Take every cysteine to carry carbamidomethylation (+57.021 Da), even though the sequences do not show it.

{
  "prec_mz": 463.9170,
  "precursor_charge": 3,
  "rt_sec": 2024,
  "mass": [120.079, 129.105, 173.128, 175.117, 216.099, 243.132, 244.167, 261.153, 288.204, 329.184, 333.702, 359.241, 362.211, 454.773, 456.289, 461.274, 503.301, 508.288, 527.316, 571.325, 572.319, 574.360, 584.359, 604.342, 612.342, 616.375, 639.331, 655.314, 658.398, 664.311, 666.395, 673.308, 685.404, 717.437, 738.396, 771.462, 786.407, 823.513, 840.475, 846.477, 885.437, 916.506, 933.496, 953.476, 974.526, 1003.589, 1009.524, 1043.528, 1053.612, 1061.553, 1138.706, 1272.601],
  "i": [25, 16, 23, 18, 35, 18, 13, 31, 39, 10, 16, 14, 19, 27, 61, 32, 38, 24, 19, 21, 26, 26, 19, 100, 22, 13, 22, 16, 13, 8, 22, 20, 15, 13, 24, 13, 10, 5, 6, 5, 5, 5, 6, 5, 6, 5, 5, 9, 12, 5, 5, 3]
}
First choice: SQISQELTQTVR
How sure: 99%
Could also be: none found
Formula: C57H100N18O22; Calculated mass: 1388.7260 Da; Measured neutral mass: 1388.729 Da; Order not fixed by the main ion series: S1-Q2, Q9-V11
Peak annotations: 175.117 y1, 216.099 b2, 329.184 b3, 503.301 y4, 604.342 y5, 655.314 b6-H2O, 673.308 b6, 717.437 y6, 786.407 b7, 846.477 y7, 974.526 y8, 1043.528 y9-H2O, 1061.553 y9

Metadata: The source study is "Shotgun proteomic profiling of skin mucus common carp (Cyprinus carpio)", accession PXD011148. Material from Cyprinus carpio was analysed. Conditions of this sample: material: skin mucus; treatment: Ichthyophthirius multifiliis exposure by cohabitation; time: 9 days post-exposure; group: exposed 9 days. Proteins were cut into peptides with trypsin. The spectra were recorded on TripleTOF 5600.